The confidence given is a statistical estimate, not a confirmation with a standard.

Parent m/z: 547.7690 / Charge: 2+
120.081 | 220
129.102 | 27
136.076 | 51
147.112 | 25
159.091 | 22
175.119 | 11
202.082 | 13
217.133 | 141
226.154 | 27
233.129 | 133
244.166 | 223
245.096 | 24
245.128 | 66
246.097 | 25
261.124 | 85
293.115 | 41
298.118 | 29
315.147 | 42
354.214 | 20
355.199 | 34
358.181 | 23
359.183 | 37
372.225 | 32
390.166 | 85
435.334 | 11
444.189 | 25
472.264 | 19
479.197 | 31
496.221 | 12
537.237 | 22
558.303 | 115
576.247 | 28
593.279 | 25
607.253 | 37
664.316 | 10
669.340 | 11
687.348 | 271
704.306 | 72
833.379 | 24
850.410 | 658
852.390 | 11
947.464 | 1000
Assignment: FPYEWQPK
Conf.: firm
Other contenders: none in contention
PTMs: none
Explained intensity: 93%
Bond coverage: 7 of 7
Neutral mass: 1093.523 Da
Residues whose order the peaks leave open: none
Assignments:
- imm F, 120.081
- y1-H2O, 129.102
- imm Y, 136.076
- y1, 147.112
- imm W, 159.091
- a2, 217.133
- y2-H2O, 226.154
- internal PY-CO, 233.129
- y2, 244.166
- b2, 245.128
- internal PY, 261.124
- internal YE, 293.115
- internal WQ, 315.147
- y3-H2O, 354.214
- y3-NH3, 355.199
- y3, 372.225
- internal PYE, 390.166
- internal EWQ, 444.189
- b4, 537.237
- y4, 558.303
- internal PYEW, 576.247
- internal YEWQ, 607.253
- y5-H2O, 669.340
- y5, 687.348
- internal PYEWQ, 704.306
- y6-NH3, 833.379
- y6, 850.410
- y7, 947.464

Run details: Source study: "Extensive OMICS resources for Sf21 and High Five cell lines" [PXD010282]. The study's record names Spodoptera frugiperda and Trichoplusia ni. Conditions of this sample: strain: High Five; material: cells; extract: tryptic peptides, high pH reversed-phase prefractionated; method: MaxQuant Andromeda peak list, HCD FTMS. Protease used: trypsin. Processing: isotope clusters collapsed and converted to charge 1; other peaks left as measured.